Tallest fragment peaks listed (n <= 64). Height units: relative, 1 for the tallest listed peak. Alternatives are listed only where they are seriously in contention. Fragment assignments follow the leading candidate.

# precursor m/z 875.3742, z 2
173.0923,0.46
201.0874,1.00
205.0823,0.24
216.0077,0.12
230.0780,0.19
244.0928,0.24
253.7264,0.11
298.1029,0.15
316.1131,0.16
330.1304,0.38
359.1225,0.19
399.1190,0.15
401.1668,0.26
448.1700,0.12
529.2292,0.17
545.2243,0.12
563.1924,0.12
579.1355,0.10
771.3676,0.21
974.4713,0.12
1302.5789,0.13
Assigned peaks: 205.0823 is y2 | 448.1700 is y4 | 563.1924 is y5 | 201.0874 is b2 | 330.1304 is b3 | 401.1668 is b4 | 529.2292 is b5 | 771.3676 is b6 | 1302.5789 is b11 | 316.1131 is y3-18 | 173.0923 is a2 | 230.0780 is int DN | 244.0928 is int NE | 359.1225 is int DNE
Top hit: AEEAQK(+114.04)TESVDNEGE (prob. 0.99)
Monoisotopic mass: 1748.7337 Da | Error: +0.1 ppm | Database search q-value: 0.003 | From protein: High mobility group nucleosome-binding domain-containing protein 3 (HMGN3, Q15651) | Taxon: Homo sapiens | Order not fixed by the main ion series: A1-E2, T7-V10, N12-E13, G14-E15

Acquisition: Sample source (organism): Homo sapiens. Experimental condition: strain: HAP1; material: cells; dose: 5 µM; time: 4 hours; extract: diGly (ubiquitin remnant) peptide enrichment. For digestion, trypsin was used. Tandem mass spectra were obtained on Q Exactive Plus by means of HCD fragmentation.